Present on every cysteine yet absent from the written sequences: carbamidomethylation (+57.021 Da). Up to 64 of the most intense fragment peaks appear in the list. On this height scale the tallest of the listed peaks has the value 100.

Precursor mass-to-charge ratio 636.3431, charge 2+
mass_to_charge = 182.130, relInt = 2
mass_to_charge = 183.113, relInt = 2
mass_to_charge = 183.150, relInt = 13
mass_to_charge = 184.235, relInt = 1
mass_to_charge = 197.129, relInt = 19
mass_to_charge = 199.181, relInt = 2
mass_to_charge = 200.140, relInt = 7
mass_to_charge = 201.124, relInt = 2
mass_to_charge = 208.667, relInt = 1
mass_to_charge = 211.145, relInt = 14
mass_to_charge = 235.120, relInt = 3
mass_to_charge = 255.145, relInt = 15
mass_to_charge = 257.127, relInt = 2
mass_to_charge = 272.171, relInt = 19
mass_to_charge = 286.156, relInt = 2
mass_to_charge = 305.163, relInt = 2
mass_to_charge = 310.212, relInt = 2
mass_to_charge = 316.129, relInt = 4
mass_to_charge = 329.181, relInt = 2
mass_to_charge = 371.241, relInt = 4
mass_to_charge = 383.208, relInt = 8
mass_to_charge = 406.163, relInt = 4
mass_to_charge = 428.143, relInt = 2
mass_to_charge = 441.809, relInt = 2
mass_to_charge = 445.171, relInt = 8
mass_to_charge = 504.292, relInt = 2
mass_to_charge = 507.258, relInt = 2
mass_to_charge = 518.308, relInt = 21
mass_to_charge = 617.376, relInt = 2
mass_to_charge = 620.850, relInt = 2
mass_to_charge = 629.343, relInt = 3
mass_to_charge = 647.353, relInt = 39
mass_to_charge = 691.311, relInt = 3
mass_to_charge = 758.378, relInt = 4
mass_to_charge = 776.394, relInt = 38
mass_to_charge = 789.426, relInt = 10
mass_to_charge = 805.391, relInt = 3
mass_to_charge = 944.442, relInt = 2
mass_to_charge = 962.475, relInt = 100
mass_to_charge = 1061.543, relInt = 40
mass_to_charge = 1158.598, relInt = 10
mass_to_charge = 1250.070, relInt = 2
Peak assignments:
* 183.150 = a2
* 197.129 = int(PV)
* 211.145 = b2
* 255.145 = y2-NH3
* 272.171 = y2
* 286.156 = int(VW)
* 310.212 = b3
* 316.129 = int(WE)
* 371.241 = y3
* 383.208 = int(PVW)
* 406.163 = int(EEF)
* 445.171 = int(WEE)
* 518.308 = y4
* 629.343 = y5-H2O
* 647.353 = y5
* 758.378 = y6-H2O
* 776.394 = y6
* 962.475 = y7
* 1061.543 = y8
* 1158.598 = y9
Peptide candidates:
- IPVWEEFVPR - 99%
Mods: none; Formula: C62H90N14O15; Theoretical neutral mass: 1270.6710 Da; Error: +0.5 ppm; Explained intensity: 86%; Precursor neutral mass: 1270.672 Da; Stretches of unproven order: P9-R10

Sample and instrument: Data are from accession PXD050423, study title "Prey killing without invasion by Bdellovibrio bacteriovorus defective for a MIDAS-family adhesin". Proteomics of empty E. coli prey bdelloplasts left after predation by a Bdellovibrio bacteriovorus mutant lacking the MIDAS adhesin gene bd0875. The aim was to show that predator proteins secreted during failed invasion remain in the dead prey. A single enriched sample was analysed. Recorded for this sample: organism: Escherichia coli prey with Bdellovibrio bacteriovorus predator; strain: B. bacteriovorus HD100 Δbd0875 on E. coli S17-1; material: empty bdelloplasts enriched by Percoll gradient; genotype: predator deletion of bd0875 (MIDAS adhesin). The peptides result from digestion with trypsin. Peptides were fragmented with HCD and the spectra were recorded on Q Exactive.